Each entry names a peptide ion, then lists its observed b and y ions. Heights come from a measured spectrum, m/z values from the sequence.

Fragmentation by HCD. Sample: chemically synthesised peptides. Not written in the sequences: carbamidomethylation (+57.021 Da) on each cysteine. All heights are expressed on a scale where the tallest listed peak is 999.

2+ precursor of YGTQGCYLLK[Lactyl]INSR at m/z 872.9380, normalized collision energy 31
689.394 : 999 <y5>
376.194 : 946 <y3>
802.478 : 879 <y6>
175.119 : 847 <y1>
489.278 : 814 <y4>
915.562 : 707 <y7>
221.092 : 462 <b2>
1078.625 : 458 <y8>
1295.678 : 335 <y10>
262.151 : 328 <y2>
322.140 : 258 <b3>
450.198 : 78 <b4>
507.220 : 45 <b5>
943.398 : 33 <b8>
1483.725 : 32 <b12>

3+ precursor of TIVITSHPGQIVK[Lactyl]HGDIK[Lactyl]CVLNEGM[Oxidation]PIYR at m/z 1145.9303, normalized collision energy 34
215.139 : 999 <b2>
314.207 : 823 <b3>
175.119 : 719 <y1>
548.319 : 346 <y4>
1371.218 : 208 <b24++>
338.182 : 184 <y2>
1446.832 : 152 <b13>
1246.715 : 147 <b12>
528.339 : 106 <b5>

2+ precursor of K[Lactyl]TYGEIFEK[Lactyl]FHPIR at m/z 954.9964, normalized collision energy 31
385.256 : 999 <y3>
522.315 : 518 <y4>
1145.610 : 514 <y8>
175.119 : 410 <y1>
302.171 : 351 <b2>
998.542 : 316 <y7>
722.883 : 293 <y11++>
651.298 : 281 <b5>
465.234 : 227 <b3>
1258.694 : 179 <y9>
1387.737 : 174 <y10>
1444.758 : 151 <y11>
669.383 : 120 <y5>
869.499 : 101 <y6>
804.414 : 77 <y12++>
522.256 : 70 <b4>
1708.869 : 64 <y13>
811.398 : 60 <b12++>
288.203 : 53 <y2>
764.383 : 51 <b6>
854.938 : 37 <y13++>
1607.822 : 28 <y12>
1524.737 : 27 <b11>
1621.790 : 27 <b12>
1734.874 : 13 <b13>

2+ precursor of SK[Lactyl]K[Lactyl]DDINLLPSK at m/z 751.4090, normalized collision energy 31
331.198 : 999 <y3>
147.113 : 335 <y1>
288.155 : 306 <b2>
1014.547 : 228 <y9>
444.282 : 158 <y4>
1214.663 : 152 <y10>
488.271 : 118 <b3>
234.145 : 93 <y2>
603.298 : 58 <b4>
671.409 : 47 <y6>
1171.620 : 30 <b9>
899.520 : 28 <y8>
634.840 : 26 <b10++>
707.893 : 20 <y11++>
557.366 : 17 <y5>
784.493 : 16 <y7>
1058.536 : 15 <b8>
473.230 : 15 <b7++>
945.452 : 14 <b7>
831.409 : 10 <b6>
416.208 : 5 <b6++>

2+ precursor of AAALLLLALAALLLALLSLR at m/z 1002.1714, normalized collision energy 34
175.119 : 999 <y1>
214.119 : 218 <b3>
288.203 : 203 <y2>
375.235 : 134 <y3>
488.319 : 105 <y4>
143.081 : 103 <b2>

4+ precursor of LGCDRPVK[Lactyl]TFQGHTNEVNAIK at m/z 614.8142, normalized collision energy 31
453.233 : 999 <y12+++>
147.113 : 802 <y1>
557.275 : 223 <b14+++>
260.197 : 216 <y2>
171.113 : 191 <b2>
781.722 : 182 <y20+++>
709.371 : 166 <y18+++>
888.479 : 152 <y8>
729.870 : 151 <y13++>
513.272 : 141 <y9++>
1082.559 : 110 <y10>
787.431 : 90 <y7>
595.290 : 86 <b15+++>
679.347 : 56 <y12++>
671.029 : 53 <y17+++>
445.277 : 49 <y4>
331.234 : 43 <y3>
544.345 : 41 <y5>
1099.556 : 40 <b9>
829.928 : 38 <y14++>
1025.537 : 35 <y9>
879.463 : 31 <y15++>
499.758 : 31 <b8++>
770.715 : 22 <b20+++>
1063.508 : 20 <b18++>
687.845 : 19 <b11++>
444.743 : 11 <y8++>
446.170 : 10 <b4>
301.639 : 9 <b5++>
709.341 : 6 <b18+++>
1172.079 : 6 <y20++>
1210.617 : 5 <y11>
699.324 : 4 <b6>